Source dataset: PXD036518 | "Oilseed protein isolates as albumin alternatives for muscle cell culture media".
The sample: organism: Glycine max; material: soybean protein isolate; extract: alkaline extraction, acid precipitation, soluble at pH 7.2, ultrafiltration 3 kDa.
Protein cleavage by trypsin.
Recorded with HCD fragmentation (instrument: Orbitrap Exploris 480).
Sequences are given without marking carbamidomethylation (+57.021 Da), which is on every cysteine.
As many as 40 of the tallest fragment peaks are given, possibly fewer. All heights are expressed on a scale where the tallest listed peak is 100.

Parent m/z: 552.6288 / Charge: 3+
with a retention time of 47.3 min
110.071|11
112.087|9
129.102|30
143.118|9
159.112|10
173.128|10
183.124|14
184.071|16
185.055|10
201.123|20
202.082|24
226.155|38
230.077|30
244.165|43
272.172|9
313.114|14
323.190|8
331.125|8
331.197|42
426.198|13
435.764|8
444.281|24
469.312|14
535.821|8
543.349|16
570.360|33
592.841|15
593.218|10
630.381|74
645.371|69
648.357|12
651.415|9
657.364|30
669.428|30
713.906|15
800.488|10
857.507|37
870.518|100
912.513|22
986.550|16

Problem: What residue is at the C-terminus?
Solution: R, that is, arginine.

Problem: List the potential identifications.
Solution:
  NDLENSLPKPYLPR, confident, 99%

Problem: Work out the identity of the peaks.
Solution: 272.17 [y2] | 645.37 [y5] | 323.19 [y5^2] | 870.52 [y7] | 435.76 [y7^2] | 535.82 [y9^2] | 592.84 [y10^2] | 657.36 [y11^2] | 713.91 [y12^2] | 230.08 [b2] | 648.36 [y11-H2O^2] | 202.08 [a2] | 313.11 [internal ENS-H2O] | 331.13 [internal ENS] | 112.09 [Imm-R-NH3]
Probable co-eluting peptide: KQIVTVEGGLSVISPK [z=3] - 244.17 [y2] | 331.20 [y3] | 444.28 [y4] | 469.31 [b4] | 543.35 [y5] | 570.36 [b5] | 630.38 [y6] | 669.43 [b6] | 800.49 [y8] | 857.51 [y9] | 912.51 [b9] | 986.55 [y10]